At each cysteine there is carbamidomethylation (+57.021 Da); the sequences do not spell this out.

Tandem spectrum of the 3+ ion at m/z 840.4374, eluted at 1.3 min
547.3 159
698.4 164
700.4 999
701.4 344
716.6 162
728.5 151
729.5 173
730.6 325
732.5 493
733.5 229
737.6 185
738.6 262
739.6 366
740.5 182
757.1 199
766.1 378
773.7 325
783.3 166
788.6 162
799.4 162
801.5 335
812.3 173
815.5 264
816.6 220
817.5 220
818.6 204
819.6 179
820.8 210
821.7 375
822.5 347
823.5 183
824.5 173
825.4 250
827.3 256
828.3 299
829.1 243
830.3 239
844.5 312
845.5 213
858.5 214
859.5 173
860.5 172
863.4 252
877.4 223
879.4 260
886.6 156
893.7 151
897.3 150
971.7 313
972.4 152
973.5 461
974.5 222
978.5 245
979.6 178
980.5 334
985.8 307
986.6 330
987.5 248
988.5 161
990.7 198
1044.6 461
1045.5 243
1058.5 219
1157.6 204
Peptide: DKFEIVTP[Oxidation]SESILAEPTVSVVDK (speculative, 35%)
Observed mass: 2518.290 Da
Fragment annotation: 547.3 [y5] | 729.5 [y7-H2O or b13-H2O++] | 732.5 [b6] | 733.5 [b6 13C] | 738.6 [b13++] | 773.7 [b14++] | 815.5 [b7-H2O] | 844.5 [y8] | 845.5 [y8 13C] | 973.5 [y9] | 974.5 [y9 13C] | 1044.6 [y10] | 1045.5 [y10 13C] | 1157.6 [y11]

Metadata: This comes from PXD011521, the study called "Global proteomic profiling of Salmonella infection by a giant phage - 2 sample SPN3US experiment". The proteins underwent trypsin digestion. Measurements were performed with LTQ Orbitrap Velos as the instrument. Low-resolution MS/MS; allow 0.5 m/z on fragment masses.